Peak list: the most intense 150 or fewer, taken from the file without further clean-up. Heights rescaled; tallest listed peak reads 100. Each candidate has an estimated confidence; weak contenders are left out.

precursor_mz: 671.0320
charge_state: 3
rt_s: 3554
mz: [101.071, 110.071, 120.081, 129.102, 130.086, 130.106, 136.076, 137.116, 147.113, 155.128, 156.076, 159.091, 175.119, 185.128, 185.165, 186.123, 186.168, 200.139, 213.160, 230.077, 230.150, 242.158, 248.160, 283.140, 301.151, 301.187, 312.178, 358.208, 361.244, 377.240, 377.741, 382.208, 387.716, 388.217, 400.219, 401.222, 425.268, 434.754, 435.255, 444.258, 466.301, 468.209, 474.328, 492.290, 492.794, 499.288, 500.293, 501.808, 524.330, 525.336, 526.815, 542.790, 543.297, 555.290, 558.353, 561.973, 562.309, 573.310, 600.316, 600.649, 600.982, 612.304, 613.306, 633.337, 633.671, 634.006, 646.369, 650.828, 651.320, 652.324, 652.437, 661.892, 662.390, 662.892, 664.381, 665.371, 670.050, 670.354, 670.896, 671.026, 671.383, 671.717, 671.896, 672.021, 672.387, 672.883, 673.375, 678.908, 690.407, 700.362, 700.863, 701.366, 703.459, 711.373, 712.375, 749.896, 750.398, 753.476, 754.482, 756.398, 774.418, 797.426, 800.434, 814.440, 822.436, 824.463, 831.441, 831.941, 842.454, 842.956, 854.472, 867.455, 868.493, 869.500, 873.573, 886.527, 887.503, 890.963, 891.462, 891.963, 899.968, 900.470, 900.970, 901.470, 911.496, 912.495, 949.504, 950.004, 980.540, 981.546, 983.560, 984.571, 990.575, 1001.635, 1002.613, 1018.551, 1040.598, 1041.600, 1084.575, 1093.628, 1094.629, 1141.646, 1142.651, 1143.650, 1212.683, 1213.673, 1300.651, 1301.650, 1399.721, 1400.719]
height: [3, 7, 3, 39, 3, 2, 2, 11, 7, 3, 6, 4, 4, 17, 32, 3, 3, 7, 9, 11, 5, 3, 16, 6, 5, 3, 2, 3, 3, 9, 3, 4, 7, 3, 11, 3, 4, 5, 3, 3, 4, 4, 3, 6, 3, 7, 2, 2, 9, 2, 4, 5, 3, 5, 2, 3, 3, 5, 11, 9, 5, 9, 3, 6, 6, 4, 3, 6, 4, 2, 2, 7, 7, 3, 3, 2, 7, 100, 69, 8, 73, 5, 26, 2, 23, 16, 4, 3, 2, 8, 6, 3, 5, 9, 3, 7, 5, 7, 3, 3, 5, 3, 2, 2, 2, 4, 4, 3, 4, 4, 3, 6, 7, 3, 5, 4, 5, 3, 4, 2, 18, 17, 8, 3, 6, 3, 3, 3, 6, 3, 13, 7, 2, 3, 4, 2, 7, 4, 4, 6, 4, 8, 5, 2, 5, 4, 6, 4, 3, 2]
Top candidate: IVDGKVVSETN[Deamidated]DTKVLRH, very strong
PTMs: deamidation on N11
Molecular formula: C86H147N25O30
Mass error: -0.2 ppm
Share of listed intensity explained: 28%
Taxon: Homo sapiens
Interpreted peaks: 156.076 y1; 312.178 y2; 524.330 y4; 753.476 y6; 377.240 y6^2+; 868.493 y7; 434.754 y7^2+; 1084.575 y9; 542.790 y9^2+; 1300.651 y11; 650.828 y11^2+; 1399.721 y12; 700.362 y12^2+; 749.896 y13^2+; 842.454 y15^2+; 561.973 y15^3+; 899.968 y16^2+; 600.316 y16^3+; 949.504 y17^2+; 633.337 y17^3+; 213.160 b2; 890.963 y16-H2O^2+; 891.462 y16-NH3^2+; 185.165 a2; 301.151 internal-DGK; 400.219 internal-VDGK; 110.071 imm. H; 186.168 a2 M+1; 377.741 y6^2+ M+1; 401.222 internal-VDGK M+1; 435.255 y7^2+ M+1; 525.336 y4 M+1; 543.297 y9^2+ M+1; 562.309 y15^3+ M+1; 600.649 y16^3+ M+1; 600.982 y16^3+ M+2; 633.671 y17^3+ M+1; 634.006 y17^3+ M+2; 700.863 y12^2+ M+1; 701.366 y12^2+ M+2; 750.398 y13^2+ M+1; 754.482 y6 M+1; 842.956 y15^2+ M+1; 869.500 y7 M+1; 891.963 y16-NH3^2+ M+1; 900.470 y16^2+ M+1; 900.970 y16^2+ M+2; 901.470 y16^2+ M+3; 950.004 y17^2+ M+1; 1301.650 y11 M+1; 1400.719 y12 M+1

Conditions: The sample was sourced from Homo sapiens. Sample details: material: prostate tissue, FFPE radical prostatectomy; extract: whole cell protein extract, FASP digest; method: super-SILAC spike-in, SAX fractionation, Q Exactive. Fragmentation mode: HCD.